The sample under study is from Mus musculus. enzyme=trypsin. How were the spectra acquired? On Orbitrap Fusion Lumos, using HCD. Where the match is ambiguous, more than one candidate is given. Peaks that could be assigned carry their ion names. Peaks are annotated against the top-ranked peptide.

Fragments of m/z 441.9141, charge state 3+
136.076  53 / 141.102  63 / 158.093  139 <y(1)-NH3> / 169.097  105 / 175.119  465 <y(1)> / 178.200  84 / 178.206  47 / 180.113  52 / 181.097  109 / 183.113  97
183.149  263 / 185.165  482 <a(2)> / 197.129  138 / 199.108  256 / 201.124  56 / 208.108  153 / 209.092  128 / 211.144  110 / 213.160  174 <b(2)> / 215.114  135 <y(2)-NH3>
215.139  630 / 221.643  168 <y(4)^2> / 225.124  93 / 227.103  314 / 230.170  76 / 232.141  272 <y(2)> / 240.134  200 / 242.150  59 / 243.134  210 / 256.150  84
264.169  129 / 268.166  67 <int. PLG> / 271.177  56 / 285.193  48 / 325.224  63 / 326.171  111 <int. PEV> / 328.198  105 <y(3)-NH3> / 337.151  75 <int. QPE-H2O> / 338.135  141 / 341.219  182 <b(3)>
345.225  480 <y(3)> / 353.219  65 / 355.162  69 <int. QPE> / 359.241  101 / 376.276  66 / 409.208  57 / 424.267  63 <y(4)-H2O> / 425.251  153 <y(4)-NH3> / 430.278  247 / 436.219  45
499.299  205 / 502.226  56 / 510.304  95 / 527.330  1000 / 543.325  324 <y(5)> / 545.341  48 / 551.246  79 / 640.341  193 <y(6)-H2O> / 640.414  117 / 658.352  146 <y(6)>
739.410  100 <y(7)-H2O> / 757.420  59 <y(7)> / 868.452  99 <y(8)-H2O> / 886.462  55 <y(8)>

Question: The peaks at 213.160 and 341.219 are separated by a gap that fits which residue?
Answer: A residue mass of 128.059, that of glutamine (Q), matches the observed gap of 128.059.

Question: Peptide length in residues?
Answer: It contains 12 residues.

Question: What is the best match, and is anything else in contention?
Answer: VIQPEVDTPLGR [firm, 99%]

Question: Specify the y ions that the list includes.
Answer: y1, y2, y3, y4, y5, y6, y7 and y8.

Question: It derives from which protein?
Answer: Carboxylesterase 3B (Ces3b, Q8VCU1), residues 34 to 45.

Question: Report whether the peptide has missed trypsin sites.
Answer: No, none.